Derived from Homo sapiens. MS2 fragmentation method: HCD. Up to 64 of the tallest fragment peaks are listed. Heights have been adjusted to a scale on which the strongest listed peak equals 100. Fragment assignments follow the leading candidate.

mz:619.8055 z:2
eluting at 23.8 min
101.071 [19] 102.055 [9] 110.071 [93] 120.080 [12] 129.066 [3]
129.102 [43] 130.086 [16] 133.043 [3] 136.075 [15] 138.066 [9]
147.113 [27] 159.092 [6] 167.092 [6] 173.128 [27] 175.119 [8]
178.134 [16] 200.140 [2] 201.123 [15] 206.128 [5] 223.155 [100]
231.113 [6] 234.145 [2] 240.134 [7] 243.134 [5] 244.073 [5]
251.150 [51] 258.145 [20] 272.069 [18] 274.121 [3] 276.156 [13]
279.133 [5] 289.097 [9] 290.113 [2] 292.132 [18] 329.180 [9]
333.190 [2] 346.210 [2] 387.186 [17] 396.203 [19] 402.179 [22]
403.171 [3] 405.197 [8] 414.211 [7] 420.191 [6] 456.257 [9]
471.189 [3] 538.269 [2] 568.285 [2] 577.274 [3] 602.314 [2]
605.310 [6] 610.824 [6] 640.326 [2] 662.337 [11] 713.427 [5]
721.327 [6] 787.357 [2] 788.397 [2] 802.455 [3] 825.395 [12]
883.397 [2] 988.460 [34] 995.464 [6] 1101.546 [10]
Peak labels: 147.113: y1 +K, 276.156: y2 +E, 405.197: y3 +E, 605.310: y5 +SL, 662.337: y6 +G, 825.395: y7 +Y, 988.460: y8 +Y, 1101.546: y9 +I, 251.150: b2 +HI, 414.211: b3 +Y, 577.274: b4 +Y, 721.327: b6 +GS, 129.102: y1-H2O, 130.086: y1-NH3, 258.145: y2-H2O, 387.186: y3-H2O, 396.203: b3-H2O, 223.155: a2, 173.128: SL-CO internal, 201.123: SL internal, 243.134: LE internal, 471.189: YYGS internal, 102.055: imm E, 110.071: imm H, 136.075: imm Y
Best hit: HIYYGSLEEK, probability 99%
PTMs: none | Error: -1.2 ppm | Share of listed intensity explained: 69% | Protein: U4/U6 small nuclear ribonucleoprotein Prp4 (PRPF4, O43172) | Protein's organism: Homo sapiens | Residues whose order the peaks leave open: none